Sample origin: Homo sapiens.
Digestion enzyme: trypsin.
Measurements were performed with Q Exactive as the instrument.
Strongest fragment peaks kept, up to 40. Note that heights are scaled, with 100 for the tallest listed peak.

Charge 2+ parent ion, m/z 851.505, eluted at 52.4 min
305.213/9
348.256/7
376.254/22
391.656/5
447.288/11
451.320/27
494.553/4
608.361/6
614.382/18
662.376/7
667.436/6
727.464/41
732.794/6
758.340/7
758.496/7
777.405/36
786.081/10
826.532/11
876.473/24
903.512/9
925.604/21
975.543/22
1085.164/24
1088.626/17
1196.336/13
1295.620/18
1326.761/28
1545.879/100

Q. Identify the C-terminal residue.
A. K (lysine).

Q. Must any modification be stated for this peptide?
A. Yes, the peptide is modified: a TMTpro tag on the N-terminus and a TMTpro tag on K11.

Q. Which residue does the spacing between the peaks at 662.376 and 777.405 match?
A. It works out to 115.029, which fits aspartate (D) (residue mass 115.027).

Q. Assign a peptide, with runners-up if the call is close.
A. [TMTpro]-AAGASDVVLYK[TMTpro]
Confidence: 99%

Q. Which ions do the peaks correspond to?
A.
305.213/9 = intact tag
348.256/7 = a1
376.254/22 = b1
391.656/5 = none
447.288/11 = b2
451.320/27 = y1
494.553/4 = none
608.361/6 = none
614.382/18 = y2
662.376/7 = b5
667.436/6 = none
727.464/41 = y3
732.794/6 = none
758.340/7 = none
758.496/7 = none
777.405/36 = b6
786.081/10 = none
826.532/11 = y4
876.473/24 = b7
903.512/9 = none
925.604/21 = y5
975.543/22 = b8
1085.164/24 = none
1088.626/17 = b9
1196.336/13 = none
1295.620/18 = none
1326.761/28 = y10
1545.879/100 = none

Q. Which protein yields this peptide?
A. Phenylalanine--tRNA ligase beta subunit (FARSB, Q9NSD9), residues 54 to 64.